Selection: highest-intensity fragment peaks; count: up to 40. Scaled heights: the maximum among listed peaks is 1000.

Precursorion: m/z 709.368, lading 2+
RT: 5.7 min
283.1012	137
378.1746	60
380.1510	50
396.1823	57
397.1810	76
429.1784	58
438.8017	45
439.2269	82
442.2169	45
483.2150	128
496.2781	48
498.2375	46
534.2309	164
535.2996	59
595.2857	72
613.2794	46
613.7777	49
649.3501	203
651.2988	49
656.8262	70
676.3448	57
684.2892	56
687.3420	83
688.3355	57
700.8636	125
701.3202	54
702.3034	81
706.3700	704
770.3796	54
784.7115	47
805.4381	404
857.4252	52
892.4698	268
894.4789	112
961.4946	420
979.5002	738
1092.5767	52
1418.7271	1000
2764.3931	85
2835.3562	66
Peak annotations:
- 439.2269: b6
- 595.2857: b8-H2O
- 649.3501: y7
- 706.3700: y8
- 805.4381: y9
- 892.4698: y10
- 961.4946: y11-H2O
- 979.5002: y11
- 1092.5767: y12
Call: AT[Dehydrated]GGGLSSVGGGSSTIK
How sure: doubtful

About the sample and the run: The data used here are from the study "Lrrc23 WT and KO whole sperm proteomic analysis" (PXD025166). The specimen is from Mus musculus. Sample details: material: sperm; genotype: Lrrc23 knockout; extract: urea lysate, trypsin digest. Enzymatic digestion was performed using trypsin. Instrument for these spectra: timsTOF Pro.